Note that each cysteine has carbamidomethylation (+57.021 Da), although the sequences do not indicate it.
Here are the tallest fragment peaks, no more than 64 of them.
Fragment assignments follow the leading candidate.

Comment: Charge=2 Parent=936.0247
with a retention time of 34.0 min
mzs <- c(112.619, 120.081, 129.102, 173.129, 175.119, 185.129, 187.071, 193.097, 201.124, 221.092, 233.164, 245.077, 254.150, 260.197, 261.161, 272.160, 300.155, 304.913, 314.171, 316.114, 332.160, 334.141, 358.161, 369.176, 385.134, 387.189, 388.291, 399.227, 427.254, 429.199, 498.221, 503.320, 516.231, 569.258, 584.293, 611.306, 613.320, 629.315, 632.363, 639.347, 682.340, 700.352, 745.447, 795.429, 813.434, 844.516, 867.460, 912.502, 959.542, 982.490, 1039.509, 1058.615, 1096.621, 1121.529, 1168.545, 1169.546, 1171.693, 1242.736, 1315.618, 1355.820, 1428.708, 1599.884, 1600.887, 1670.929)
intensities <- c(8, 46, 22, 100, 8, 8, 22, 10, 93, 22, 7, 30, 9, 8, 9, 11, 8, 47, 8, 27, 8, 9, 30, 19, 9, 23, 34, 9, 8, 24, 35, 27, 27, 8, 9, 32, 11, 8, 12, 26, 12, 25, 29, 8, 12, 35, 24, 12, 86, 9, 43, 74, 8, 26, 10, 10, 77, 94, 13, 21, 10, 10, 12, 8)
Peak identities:
173.129 a2
1242.736 y11
201.124 b2
959.542 y8
1171.693 y10
1058.615 y9
498.221 b5-H2O
844.516 y7
388.291 y3
611.306 b6-H2O
245.077 int DE
358.161 int DEL
745.447 y6
516.231 b5
316.114 int ADE
503.320 y4
700.352 b7
429.199 int LADE
387.189 b4
187.071 int AD
129.102 y1-H2O
1355.820 y12
369.176 b4-H2O
912.502 b9
1600.887 y14 isotope
632.363 y5
813.434 b8
682.340 b7-H2O
272.160 b3
1599.884 y14
254.150 b3-H2O
399.227 int ALVD
427.254 int ELAL
795.429 b8-H2O
300.155 int LAD
314.171 int ELA
629.315 b6
185.129 int LA
260.197 y2
1670.929 y15
Assignment: SLADELALVDVLEDKLK
Assignment confidence: 99%
Modified residues: none | Formula: C83H143N19O29 | Calculated monoisotopic mass: 1870.0299 Da | Explained intensity: 75% | Bond coverage: 14 of 16 | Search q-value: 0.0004 | Protein match: L-lactate dehydrogenase B chain (LDHB, P07195) | Protein positions: 44-60 | Order not fixed by the main ion series: S1-L2, L16-K17

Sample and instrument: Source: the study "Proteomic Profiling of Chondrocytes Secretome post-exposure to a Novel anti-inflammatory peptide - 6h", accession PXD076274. Source species: Homo sapiens. The study tests an anti-inflammatory peptide (PTD-p65) targeting NF-κB p65 signalling as a therapy for osteoarthritis. TNFα-stimulated SW1353 chondrosarcoma chondrocytes were pretreated with the peptide, and their secreted proteins after 6 h of treatment were profiled by label-free LC-MS/MS. Conditions of this sample: strain: SW1353. Proteolytic enzyme: trypsin. Analysis was carried out on Q Exactive HF.